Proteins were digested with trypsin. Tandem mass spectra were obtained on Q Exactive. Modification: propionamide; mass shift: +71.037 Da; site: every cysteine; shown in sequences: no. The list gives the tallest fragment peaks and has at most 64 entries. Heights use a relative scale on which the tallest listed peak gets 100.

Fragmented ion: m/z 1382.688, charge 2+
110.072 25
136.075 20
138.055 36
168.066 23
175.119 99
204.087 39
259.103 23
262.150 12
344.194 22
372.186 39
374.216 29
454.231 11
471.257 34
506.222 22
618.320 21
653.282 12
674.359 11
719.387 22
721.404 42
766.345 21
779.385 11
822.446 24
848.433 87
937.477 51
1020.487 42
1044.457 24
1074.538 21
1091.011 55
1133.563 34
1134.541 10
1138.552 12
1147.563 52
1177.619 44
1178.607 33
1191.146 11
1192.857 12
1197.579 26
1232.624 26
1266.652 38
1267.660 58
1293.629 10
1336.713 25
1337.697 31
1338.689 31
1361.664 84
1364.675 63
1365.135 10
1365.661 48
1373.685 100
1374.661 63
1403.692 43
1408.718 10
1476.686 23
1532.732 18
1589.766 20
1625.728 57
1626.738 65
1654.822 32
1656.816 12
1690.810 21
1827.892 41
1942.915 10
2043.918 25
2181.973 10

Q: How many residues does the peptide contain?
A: 26 residues.

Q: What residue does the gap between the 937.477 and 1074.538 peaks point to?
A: The step is 137.061; histidine (H) has residue mass 137.059 and matches it.

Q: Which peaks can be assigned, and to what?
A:
175.119 → y1 +R
719.387 → y7
848.433 → y8 +E
1020.487 → y10 +GD
1133.563 → y11 +L
1232.624 → y12 +V
1361.664 → y13 +E
1476.686 → y14 +D
1589.766 → y15 +L
1690.810 → y16 +T
1827.892 → y17 +H
1942.915 → y18 +D
1091.011 → y20++ +HT
1147.563 → y21++ +L
259.103 → b3 +SGN
372.186 → b4 +I
471.257 → b5 +V
721.404 → b7 +LH
822.446 → b8 +T
937.477 → b9 +D
1074.538 → b10 +H
1403.692 → b13 +TLD
1532.732 → b14 +E
1138.552 → y21-H2O++
454.231 → b5-NH3
344.194 → a4
1373.685 → p-H2O++
110.072 → immonium H

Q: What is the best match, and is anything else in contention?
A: SGNIVLHTDHTLDEVLGDEMGVTGVR (99%)

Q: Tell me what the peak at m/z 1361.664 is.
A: m/z 1361.664 is labelled y13, which refers to the last 13 residues (EVLGDEMGVTGVR), charge 1+.

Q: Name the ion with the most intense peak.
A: Ion p-H2O++ is the peak at m/z 1373.685: the whole peptide after loss of water.

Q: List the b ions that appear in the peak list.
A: b3, b4, b5, b7, b8, b9, b10, b13 and b14.

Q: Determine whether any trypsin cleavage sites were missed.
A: No site was missed.